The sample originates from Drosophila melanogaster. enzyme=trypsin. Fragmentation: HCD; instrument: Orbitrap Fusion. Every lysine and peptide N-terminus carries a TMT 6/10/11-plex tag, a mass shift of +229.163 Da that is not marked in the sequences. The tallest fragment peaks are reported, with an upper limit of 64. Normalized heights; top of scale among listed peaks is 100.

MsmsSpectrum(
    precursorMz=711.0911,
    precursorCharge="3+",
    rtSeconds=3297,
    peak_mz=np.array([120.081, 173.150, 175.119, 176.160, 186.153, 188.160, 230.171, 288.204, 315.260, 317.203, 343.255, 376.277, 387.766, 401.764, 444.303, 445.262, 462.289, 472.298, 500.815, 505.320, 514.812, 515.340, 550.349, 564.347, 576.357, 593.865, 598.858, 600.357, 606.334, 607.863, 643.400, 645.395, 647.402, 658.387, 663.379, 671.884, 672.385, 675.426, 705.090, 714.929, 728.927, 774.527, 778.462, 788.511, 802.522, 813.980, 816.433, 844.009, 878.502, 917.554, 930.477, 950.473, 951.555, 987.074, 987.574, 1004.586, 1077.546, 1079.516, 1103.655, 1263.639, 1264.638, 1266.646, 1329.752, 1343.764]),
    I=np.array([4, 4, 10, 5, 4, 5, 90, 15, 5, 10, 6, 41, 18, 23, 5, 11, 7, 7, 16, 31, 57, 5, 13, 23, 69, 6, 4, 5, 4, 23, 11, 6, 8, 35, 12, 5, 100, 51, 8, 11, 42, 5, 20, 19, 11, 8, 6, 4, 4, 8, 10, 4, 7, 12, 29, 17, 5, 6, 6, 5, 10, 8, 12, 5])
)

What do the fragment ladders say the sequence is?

Charge 3+ and m/z 711.0911 put the neutral mass of the precursor at 2130.251 Da.

The y series is read from the C-terminus and starts from water plus a proton (19.018):
y1 376.277: +357.259 = K(+229.16)
y2 505.320: +129.043 = E
y3 576.357: +71.037 = A
y4 675.426: +99.069 = V
y5 788.511: +113.085 = L/I
y6 917.554: +129.043 = E
y7 1004.586: +87.032 = S
y8 1103.655: +99.069 = V
y10 1329.752: +226.097 = a gap consistent with E + P
Last y ion to whole peptide (MH+): 801.51 = an unassigned stretch

The b series is read from the N-terminus and starts from a proton (1.007):
b1 317.203: +316.196 = S with the terminal +229.16
b2 445.262: +128.059 = Q
b3 802.522: +357.260 = K(+229.16)
b 1343.764: +541.242 = an unassigned stretch

Putting the steps together: SQK<226.097>VSELVAEK. This is not a full sequence. L is written for L/I.

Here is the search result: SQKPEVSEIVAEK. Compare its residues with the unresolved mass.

Gap 226.097 -> PE (226.095)
The whole peptide comes to 2130.250 Da, against 2130.251 measured.

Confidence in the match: firm
Marked peaks: y1 376.277, y2 505.320, y3 576.357, y4 675.426, y5 788.511, y6 917.554, y7 1004.586, y8 1103.655, y10 1329.752, y11(2+) 844.009, b1 317.203, b2 445.262, b3 802.522, b3(2+) 401.764, b5(2+) 514.812, b6(2+) 564.347, b7(2+) 607.863, b8 1343.764, b8(2+) 672.385, b9(2+) 728.927, b10(2+) 778.462, b11(2+) 813.980, b12(2+) 878.502, b7-H2O(2+) 598.858, b8-H2O(2+) 663.379, a3 774.527, p-H2O(3+) 705.090, whole tag 230.171
Apparently also in the isolation window: LEQSENFLGR (2+), giving y1 175.119, b2 472.298, b3 600.357, y5 606.334, b5 816.433, b6 930.477, y8 950.473, b7 1077.546, y9 1079.516